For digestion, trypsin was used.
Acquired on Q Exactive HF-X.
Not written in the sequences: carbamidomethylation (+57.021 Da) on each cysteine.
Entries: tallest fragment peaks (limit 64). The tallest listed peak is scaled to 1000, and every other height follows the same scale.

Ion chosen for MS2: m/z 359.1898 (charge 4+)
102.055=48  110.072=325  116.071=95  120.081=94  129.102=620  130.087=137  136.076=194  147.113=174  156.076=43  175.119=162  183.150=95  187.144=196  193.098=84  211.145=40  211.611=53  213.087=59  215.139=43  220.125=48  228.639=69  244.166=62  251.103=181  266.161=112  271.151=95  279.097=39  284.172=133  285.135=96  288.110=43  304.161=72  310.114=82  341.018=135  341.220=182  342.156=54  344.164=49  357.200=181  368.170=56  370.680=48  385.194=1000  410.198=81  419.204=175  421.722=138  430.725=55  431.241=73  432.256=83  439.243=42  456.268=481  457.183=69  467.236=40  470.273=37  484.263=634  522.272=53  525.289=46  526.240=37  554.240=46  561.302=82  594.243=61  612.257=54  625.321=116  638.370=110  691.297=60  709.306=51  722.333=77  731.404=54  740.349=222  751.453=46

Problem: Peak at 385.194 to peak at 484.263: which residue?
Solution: gap=99.069; residue=valine (V); residue mass=99.068

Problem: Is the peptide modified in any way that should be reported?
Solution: Yes, the peptide is modified: deamidation on N7.

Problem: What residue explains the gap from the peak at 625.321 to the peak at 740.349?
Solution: Here the gap is 115.028, a match for asparagine (N) with deamidation with its residue mass of 115.027.

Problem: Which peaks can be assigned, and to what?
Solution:
147.11 → y1
284.17 → y2
431.24 → y3
625.32 → y5
740.35 → y6
370.68 → y6^2
419.20 → y7^2
271.15 → b2
385.19 → b3
484.26 → b4
129.10 → y1-18
130.09 → y1-17
266.16 → y2-18
368.17 → b3-17
467.24 → b4-17
357.20 → a3
456.27 → a4
183.15 → int IP-28
211.15 → int IP
213.09 → int PN[+0.9840]
285.14 → int HF
310.11 → int N[+0.9840]GH
342.16 → int GHF
457.18 → int N[+0.9840]GHF
554.24 → int PN[+0.9840]GHF
691.30 → int PN[+0.9840]GHFH
110.07 → Imm-H
120.08 → Imm-F

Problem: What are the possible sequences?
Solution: RNNVIPN[+0.9840]GHFHK
Confidence in the match: very strong